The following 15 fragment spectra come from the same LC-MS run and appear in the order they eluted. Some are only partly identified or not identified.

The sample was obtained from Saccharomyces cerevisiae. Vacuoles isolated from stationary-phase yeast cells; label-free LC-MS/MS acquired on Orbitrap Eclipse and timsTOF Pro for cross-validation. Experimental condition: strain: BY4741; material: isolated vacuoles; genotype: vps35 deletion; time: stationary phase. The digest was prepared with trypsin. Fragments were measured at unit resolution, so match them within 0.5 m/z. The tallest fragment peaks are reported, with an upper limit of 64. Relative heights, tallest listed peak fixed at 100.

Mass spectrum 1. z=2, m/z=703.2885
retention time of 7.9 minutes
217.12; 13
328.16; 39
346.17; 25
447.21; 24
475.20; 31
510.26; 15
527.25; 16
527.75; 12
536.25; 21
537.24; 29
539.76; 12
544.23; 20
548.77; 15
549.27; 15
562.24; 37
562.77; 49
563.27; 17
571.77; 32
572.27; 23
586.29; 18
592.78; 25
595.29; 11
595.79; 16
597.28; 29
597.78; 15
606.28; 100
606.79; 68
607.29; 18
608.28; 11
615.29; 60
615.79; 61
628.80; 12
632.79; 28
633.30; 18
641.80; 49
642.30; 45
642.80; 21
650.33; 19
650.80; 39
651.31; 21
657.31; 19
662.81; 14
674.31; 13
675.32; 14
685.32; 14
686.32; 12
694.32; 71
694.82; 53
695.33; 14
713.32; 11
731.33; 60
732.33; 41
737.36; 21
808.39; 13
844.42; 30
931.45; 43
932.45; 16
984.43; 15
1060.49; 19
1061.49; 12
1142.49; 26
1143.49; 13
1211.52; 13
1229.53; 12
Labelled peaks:
* 217.12 = b2
* 328.16 = b3-H2O
* 346.17 = b3
* 447.21 = a4
* 475.20 = b4
* 536.25 = b10(2+)
* 537.24 = y6
* 544.23 = b5-H2O
* 562.24 = b5
* 571.77 = b11(2+)
* 595.29 = y12(2+)
* 615.29 = b12(2+)
* 650.80 = b13(2+)
* 657.31 = b6-H2O
* 674.31 = y7
* 675.32 = b6
* 694.32 = precursor-H2O(2+)
* 713.32 = y8-H2O
* 731.33 = y8
* 844.42 = y9
* 931.45 = y10
* 932.45 = y10 13C
* 984.43 = b9
* 1060.49 = y11
* 1061.49 = y11 13C
* 1142.49 = b11
* 1143.49 = b11 13C
* 1211.52 = b12-H2O
* 1229.53 = b12
Putative peptide: DTEESLGHDSASAS (0.99)
Modified residues: none
Matched intensity: 45%

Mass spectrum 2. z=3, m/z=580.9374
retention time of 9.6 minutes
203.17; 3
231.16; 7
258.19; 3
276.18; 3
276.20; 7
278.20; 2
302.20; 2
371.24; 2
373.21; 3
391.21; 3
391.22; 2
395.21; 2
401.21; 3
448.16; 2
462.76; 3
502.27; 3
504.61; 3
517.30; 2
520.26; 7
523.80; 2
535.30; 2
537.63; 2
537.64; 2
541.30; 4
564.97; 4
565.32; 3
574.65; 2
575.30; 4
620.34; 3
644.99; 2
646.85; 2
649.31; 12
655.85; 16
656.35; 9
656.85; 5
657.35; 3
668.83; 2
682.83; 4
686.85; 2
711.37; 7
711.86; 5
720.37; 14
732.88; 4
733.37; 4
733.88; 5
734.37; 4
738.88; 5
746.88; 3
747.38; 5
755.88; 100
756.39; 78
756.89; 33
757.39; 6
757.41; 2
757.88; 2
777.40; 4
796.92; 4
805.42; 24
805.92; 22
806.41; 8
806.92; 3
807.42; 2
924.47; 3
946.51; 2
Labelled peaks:
* 203.17 = a2
* 231.16 = b2
* 258.19 = y2-H2O
* 276.20 = y2
* 302.20 = b3
* 373.21 = y3-H2O
* 391.21 = y3
* 462.76 = y7(2+)
* 520.26 = y4
* 620.34 = y9(2+)
* 649.31 = y5
* 655.85 = y10(2+)
* 720.37 = y11(2+)
* 755.88 = y12(2+)
* 777.40 = y6
* 805.42 = y13(2+)
* 924.47 = y7
Putative peptide: MVAEAEK[+58.0055]FKEEDEK (0.75); else none of these (0.25)

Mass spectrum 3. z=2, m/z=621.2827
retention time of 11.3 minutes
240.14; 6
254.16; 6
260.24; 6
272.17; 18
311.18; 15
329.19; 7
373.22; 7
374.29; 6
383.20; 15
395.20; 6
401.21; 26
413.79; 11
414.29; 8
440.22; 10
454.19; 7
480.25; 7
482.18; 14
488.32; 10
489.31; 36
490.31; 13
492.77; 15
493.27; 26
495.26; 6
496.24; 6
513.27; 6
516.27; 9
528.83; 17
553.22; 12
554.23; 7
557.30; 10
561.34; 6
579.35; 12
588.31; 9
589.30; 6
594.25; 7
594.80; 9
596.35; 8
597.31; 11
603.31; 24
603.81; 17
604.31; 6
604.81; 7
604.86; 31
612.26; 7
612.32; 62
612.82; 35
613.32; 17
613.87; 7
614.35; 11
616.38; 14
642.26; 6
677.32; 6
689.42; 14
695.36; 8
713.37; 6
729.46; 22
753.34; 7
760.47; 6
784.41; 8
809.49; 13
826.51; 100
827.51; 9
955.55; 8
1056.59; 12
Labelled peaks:
* 240.14 = b2-H2O
* 260.24 = y2
* 311.18 = b3-H2O
* 329.19 = b3
* 454.19 = a4
* 482.18 = b4
* 489.31 = y4
* 490.31 = y4 13C
* 492.77 = y9(2+)
* 553.22 = b5
* 612.32 = precursor-H2O(2+)
* 689.42 = y6
* 753.34 = b7
* 760.47 = y7
Putative peptide: EQAEASIDNLK + an aluminium ion in place of three protons (+23.958 Da) (site open) (0.90)

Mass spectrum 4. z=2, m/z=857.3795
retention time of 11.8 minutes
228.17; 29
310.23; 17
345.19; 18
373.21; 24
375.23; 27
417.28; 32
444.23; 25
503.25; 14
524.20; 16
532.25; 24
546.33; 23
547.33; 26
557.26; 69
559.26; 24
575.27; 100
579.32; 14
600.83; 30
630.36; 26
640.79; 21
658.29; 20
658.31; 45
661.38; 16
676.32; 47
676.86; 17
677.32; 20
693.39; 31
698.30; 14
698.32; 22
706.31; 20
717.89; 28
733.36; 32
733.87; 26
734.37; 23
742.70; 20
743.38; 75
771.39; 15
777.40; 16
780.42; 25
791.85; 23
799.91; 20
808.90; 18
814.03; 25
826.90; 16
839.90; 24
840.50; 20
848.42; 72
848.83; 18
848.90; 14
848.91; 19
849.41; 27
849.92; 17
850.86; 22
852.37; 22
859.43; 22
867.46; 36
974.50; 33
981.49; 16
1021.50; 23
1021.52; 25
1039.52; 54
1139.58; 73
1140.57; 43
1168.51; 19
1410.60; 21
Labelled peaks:
* 345.19 = b3
* 417.28 = y3
* 546.33 = y4
* 547.33 = a5
* 557.26 = b5-H2O
* 575.27 = b5
* 658.31 = b6-H2O
* 676.32 = b6
* 693.39 = y5
* 733.36 = b7
* 780.42 = y6
* 848.42 = precursor-H2O(2+)
* 867.46 = y7
* 981.49 = y8
* 1021.50 = b10 or y9-NH3
* 1139.58 = y10
* 1140.57 = y10 13C
* 1168.51 = b11
Putative peptide: TENTETGNSSFEEIR (0.99)
Modified residues: none
Matched intensity: 41%

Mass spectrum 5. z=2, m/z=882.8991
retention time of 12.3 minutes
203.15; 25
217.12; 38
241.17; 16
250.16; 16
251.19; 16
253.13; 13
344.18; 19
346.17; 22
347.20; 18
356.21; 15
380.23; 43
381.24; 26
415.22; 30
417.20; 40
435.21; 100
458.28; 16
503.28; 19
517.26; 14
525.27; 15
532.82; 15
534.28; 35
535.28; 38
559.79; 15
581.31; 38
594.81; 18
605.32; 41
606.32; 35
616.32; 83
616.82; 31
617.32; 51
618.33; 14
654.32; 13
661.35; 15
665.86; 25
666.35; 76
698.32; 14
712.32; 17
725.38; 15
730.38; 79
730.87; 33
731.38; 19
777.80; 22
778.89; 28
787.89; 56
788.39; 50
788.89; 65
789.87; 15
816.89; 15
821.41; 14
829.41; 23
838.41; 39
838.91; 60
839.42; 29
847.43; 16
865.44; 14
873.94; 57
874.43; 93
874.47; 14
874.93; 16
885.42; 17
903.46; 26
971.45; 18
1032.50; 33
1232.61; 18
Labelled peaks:
* 251.19 = b2
* 380.23 = b3
* 435.21 = y4
* 534.28 = y5
* 605.32 = y6
* 616.32 = b11(2+)
* 665.86 = b12(2+)
* 730.38 = b13(2+)
* 787.89 = b14(2+)
* 838.41 = b15(2+)
* 873.94 = precursor-H2O(2+)
* 885.42 = b8-H2O
* 903.46 = b8
* 1032.50 = b9
Putative peptide: IHEPEPEAEQAVEDTA (0.99)
Modified residues: none
Matched intensity: 33%

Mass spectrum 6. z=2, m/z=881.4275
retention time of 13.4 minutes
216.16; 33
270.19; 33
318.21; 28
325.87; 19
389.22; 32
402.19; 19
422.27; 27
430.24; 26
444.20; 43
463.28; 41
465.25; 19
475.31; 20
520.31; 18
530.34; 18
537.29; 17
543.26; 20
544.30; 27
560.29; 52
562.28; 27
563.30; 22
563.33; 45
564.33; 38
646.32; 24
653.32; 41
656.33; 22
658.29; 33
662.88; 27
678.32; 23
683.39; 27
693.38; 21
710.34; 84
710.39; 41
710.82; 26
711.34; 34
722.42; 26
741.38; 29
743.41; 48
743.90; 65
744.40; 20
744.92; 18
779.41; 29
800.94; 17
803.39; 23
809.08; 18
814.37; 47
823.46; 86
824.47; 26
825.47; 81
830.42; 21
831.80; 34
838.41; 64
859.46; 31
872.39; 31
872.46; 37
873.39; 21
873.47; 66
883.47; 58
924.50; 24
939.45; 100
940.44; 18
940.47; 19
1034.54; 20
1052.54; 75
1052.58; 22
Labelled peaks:
* 402.19 = y3-NH3
* 444.20 = b3-H2O
* 563.33 = b4
* 653.32 = y5
* 693.38 = b5-NH3
* 710.34 = y6 or b5
* 743.41 = y12(2+)
* 823.46 = b6
* 824.47 = b6 13C
* 838.41 = y7
* 872.46 = precursor-H2O(2+)
* 924.50 = b7
* 939.45 = y8
* 940.44 = y8 13C
* 1034.54 = b8-H2O or y9-H2O
* 1052.54 = y9
Putative peptide: FEK[+57.0215]TFITQGAYEDR (0.75); else none of these (0.25)

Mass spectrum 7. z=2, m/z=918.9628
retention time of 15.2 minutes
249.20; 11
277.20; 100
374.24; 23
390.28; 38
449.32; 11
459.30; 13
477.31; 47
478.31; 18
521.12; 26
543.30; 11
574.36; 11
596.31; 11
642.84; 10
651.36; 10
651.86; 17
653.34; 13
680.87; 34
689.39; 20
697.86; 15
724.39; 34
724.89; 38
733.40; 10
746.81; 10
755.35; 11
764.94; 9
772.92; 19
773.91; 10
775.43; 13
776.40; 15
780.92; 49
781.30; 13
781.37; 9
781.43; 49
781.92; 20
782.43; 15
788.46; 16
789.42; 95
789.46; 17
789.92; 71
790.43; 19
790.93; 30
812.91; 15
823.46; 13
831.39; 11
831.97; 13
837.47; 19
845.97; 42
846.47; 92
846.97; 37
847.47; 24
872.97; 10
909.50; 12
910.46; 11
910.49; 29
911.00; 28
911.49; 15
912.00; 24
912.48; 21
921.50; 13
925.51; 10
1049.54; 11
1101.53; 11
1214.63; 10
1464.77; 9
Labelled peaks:
* 249.20 = a2
* 277.20 = b2
* 374.24 = y3
* 390.28 = b3
* 449.32 = a4
* 459.30 = b4-H2O
* 477.31 = b4
* 478.31 = b4 13C
* 574.36 = b5
* 680.87 = y12(2+)
* 689.39 = b6
* 724.39 = y13(2+)
* 780.92 = y14(2+)
* 788.46 = b7
* 789.42 = b14(2+)
* 845.97 = b15(2+)
* 912.48 = y8
* 925.51 = b8
* 1049.54 = y9
Putative peptide: YLISPDVHPAQNQNIQ (0.99)
Modified residues: none
Matched intensity: 41%

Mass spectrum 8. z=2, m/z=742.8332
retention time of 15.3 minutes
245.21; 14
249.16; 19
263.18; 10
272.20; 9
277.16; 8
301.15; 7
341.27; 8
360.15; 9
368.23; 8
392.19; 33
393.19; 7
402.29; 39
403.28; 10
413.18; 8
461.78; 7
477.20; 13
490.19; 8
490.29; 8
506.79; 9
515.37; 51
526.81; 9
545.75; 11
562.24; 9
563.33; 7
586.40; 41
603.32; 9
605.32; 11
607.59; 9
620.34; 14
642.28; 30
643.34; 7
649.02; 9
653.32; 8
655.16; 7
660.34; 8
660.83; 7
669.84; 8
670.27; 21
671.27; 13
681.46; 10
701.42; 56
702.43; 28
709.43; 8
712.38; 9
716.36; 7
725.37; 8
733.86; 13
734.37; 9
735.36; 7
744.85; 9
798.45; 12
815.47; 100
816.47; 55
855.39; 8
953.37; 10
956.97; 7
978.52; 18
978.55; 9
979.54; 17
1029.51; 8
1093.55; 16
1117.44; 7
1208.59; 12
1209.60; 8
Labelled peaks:
* 249.16 = a2
* 277.16 = b2
* 392.19 = b3
* 393.19 = b3 13C
* 402.29 = y3
* 403.28 = y3 13C
* 515.37 = y4
* 586.40 = y5
* 642.28 = a5
* 653.32 = b5-NH3
* 670.27 = b5
* 701.42 = y6
* 702.43 = y6 13C
* 733.86 = precursor-H2O(2+)
* 798.45 = y7-NH3
* 815.47 = y7
* 816.47 = y7 13C
* 953.37 = b8-NH3
* 978.52 = y8
* 1093.55 = y9
* 1208.59 = y10
* 1209.60 = y10 13C
Putative peptide: FEDDYNDAINIR (0.99)
Modified residues: none
Matched intensity: 61%

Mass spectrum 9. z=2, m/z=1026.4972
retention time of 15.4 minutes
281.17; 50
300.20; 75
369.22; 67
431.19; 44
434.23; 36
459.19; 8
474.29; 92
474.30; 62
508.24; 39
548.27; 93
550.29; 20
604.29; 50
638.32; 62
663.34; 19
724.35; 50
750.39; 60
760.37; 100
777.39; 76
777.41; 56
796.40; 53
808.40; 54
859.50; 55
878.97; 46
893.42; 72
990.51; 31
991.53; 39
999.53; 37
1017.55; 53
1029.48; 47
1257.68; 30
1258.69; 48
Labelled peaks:
* 300.20 = b3
* 474.29 = y4
* 550.29 = b5
* 724.35 = b7
* 777.39 = b8-H2O
* 859.50 = y8
* 990.51 = y9
* 991.53 = b10
* 1017.55 = precursor-H2O(2+)
* 1257.68 = y12
Putative peptide: AVEYSSSAPVAMGNTLPTEK (0.90)
Modified residues: none
Matched intensity: 32%

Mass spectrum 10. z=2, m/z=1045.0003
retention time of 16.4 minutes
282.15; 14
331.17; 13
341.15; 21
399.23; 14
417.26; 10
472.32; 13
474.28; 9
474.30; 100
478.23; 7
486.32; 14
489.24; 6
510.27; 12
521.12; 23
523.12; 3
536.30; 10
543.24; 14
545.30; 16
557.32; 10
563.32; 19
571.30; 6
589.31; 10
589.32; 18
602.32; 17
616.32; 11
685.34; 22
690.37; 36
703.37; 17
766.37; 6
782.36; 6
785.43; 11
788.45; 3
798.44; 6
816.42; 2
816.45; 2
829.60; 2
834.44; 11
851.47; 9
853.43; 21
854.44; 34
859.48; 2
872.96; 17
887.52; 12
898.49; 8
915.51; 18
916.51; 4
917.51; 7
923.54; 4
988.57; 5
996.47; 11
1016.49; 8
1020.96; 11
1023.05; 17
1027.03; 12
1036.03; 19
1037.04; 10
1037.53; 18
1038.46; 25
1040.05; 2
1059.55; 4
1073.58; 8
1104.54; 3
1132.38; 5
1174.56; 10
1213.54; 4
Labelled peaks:
* 474.30 = y4
* 545.30 = b5
* 571.30 = y5-H2O
* 589.32 = y5
* 602.32 = b6
* 685.34 = b7-H2O
* 690.37 = y6
* 703.37 = b7
* 788.45 = a8
* 798.44 = b8-H2O
* 816.42 = b8
* 853.43 = y7
* 887.52 = a9
* 898.49 = b9-NH3
* 915.51 = b9
* 916.51 = b9 13C
* 988.57 = y18(2+)
* 1016.49 = y8
* 1036.03 = precursor-H2O(2+)
* 1073.58 = b11
* 1174.56 = y10
Putative peptide: INDTTGTLVASYYTDPETK (0.99)
Modified residues: none
Matched intensity: 43%

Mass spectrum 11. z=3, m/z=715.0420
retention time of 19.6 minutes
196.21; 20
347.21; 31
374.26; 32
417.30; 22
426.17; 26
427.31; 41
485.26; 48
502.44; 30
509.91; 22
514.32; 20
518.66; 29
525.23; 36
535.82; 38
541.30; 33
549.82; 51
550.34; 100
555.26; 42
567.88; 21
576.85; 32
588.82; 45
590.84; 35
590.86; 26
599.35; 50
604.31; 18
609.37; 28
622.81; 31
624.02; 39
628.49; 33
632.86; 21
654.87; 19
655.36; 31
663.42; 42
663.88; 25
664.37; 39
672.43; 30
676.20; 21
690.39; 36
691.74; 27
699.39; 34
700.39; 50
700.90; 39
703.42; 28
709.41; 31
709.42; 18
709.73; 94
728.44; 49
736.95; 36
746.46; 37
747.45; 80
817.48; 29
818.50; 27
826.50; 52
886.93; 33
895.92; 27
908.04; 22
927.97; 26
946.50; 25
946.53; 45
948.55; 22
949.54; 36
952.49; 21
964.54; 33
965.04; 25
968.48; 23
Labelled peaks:
* 426.17 = b4-H2O
* 514.32 = y9-H2O(2+)
* 549.82 = b9(2+)
* 550.34 = y4
* 599.35 = b10(2+)
* 654.87 = b11-H2O(2+)
* 672.43 = y11(2+) or y17(3+)
* 699.39 = b12(2+)
* 709.41 = precursor-H2O(3+)
* 736.95 = y12(2+)
* 746.46 = y6
* 817.48 = y7
* 946.53 = y8
* 964.54 = y16(2+)
* 968.48 = b8-NH3
Putative peptide: QSNNQVEK[+57.0215]LVEAPVEFVR (0.75); else none of these (0.25)

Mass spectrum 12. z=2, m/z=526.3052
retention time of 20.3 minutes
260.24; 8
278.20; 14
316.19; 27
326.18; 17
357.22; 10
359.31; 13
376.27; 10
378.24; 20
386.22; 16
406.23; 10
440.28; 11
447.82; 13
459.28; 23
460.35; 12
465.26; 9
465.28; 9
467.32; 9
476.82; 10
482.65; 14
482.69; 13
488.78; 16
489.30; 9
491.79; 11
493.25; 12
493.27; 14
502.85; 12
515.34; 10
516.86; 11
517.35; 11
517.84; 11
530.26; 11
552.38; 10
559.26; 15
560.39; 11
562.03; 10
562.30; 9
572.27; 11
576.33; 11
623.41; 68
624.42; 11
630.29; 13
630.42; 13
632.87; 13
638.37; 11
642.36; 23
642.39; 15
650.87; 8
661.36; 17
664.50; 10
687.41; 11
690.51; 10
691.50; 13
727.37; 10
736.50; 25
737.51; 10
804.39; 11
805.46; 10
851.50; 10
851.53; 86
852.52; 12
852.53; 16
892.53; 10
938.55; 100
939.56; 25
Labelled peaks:
* 260.24 = y2
* 316.19 = b3
* 359.31 = y3
* 460.35 = y4
* 517.35 = precursor-H2O(2+)
* 623.41 = y5
* 624.42 = y5 13C
* 736.50 = y6
* 737.51 = y6 13C
* 851.53 = y7
* 852.52 = y7 13C
* 938.55 = y8
* 939.56 = y8 13C
Putative peptide: LSDLYTVLK (0.99)
Modified residues: none
Matched intensity: 40%

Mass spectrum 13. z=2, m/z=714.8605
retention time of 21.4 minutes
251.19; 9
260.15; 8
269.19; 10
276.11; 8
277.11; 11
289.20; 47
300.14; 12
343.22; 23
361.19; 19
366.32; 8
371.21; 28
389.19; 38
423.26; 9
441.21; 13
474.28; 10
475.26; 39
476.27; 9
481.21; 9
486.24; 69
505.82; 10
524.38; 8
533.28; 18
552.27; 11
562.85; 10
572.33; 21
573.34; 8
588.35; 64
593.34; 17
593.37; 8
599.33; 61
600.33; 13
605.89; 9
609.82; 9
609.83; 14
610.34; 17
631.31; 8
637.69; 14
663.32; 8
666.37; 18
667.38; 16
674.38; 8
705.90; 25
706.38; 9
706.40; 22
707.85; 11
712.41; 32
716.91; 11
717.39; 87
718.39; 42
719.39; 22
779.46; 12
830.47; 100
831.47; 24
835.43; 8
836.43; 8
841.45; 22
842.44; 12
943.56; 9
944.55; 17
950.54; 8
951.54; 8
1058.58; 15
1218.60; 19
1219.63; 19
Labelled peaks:
* 289.20 = y2
* 343.22 = a3
* 371.21 = b3
* 475.26 = y4
* 476.27 = y4 13C
* 486.24 = b4
* 588.35 = y5
* 599.33 = b5
* 600.33 = b5 13C
* 609.83 = y10(2+)
* 666.37 = y11(2+)
* 705.90 = precursor-H2O(2+)
* 712.41 = b6
* 717.39 = y6
* 718.39 = y6 13C
* 830.47 = y7
* 831.47 = y7 13C
* 841.45 = b7
* 842.44 = b7 13C
* 943.56 = y8
* 1058.58 = y9
* 1218.60 = y10
Putative peptide: PLC[+57.0215]DLLEIADNR (0.99)
Modified residues: carbamidomethylation on C3
Matched intensity: 60%

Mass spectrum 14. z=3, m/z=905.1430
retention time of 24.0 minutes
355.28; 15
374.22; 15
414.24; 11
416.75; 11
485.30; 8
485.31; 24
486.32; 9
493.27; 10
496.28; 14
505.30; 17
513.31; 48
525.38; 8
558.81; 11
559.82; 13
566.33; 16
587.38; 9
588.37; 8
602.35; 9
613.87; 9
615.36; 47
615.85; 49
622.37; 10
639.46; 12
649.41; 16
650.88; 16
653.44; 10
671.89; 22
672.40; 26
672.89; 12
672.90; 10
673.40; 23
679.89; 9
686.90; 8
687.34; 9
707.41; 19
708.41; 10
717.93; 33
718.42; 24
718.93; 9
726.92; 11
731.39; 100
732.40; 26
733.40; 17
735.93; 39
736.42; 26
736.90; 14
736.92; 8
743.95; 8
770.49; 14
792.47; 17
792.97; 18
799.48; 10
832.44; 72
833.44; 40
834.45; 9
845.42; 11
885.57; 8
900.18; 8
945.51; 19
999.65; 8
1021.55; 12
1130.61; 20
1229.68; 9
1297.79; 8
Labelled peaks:
* 416.75 = y7(2+)
* 505.30 = y4
* 615.36 = a6 or b12(2+)
* 622.37 = y11(2+)
* 650.88 = y12(2+)
* 671.89 = b13(2+)
* 707.41 = b14(2+)
* 726.92 = b15-H2O(2+)
* 731.39 = y6
* 732.40 = y6 13C
* 735.93 = b15(2+)
* 792.47 = b16(2+)
* 799.48 = y15(2+)
* 832.44 = y7
* 833.44 = y7 13C
* 845.42 = b8
* 945.51 = y8
* 1130.61 = y10
* 1229.68 = b12
Putative peptide: VIADEDTTTGLLLAGIGQITPETQEK (0.90)
Modified residues: none
Matched intensity: 44%

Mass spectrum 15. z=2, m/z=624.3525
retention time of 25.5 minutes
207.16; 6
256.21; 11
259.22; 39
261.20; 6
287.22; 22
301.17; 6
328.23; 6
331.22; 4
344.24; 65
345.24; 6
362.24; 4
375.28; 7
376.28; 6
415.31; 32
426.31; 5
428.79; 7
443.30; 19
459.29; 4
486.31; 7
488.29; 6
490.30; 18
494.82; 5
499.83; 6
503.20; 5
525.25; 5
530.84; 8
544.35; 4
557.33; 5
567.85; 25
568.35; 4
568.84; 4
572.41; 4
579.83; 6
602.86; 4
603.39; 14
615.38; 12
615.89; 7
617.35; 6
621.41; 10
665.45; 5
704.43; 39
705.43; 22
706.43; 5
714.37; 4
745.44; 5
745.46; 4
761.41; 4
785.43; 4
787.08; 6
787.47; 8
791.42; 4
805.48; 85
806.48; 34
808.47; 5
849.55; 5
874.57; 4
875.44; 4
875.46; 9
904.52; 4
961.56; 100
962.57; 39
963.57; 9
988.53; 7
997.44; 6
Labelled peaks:
* 259.22 = a2
* 287.22 = b2
* 344.24 = b3
* 375.28 = y3
* 415.31 = a4
* 443.30 = b4
* 490.30 = y4
* 544.35 = b5
* 603.39 = y5
* 615.38 = precursor-H2O(2+)
* 704.43 = y6
* 705.43 = y6 13C
* 787.47 = y7-H2O
* 805.48 = y7
* 806.48 = y7 13C
* 904.52 = y8
* 961.56 = y9
* 962.57 = y9 13C
Putative peptide: [+26.0157]-LFGVTTLDSIR (0.55); else none of these (0.45)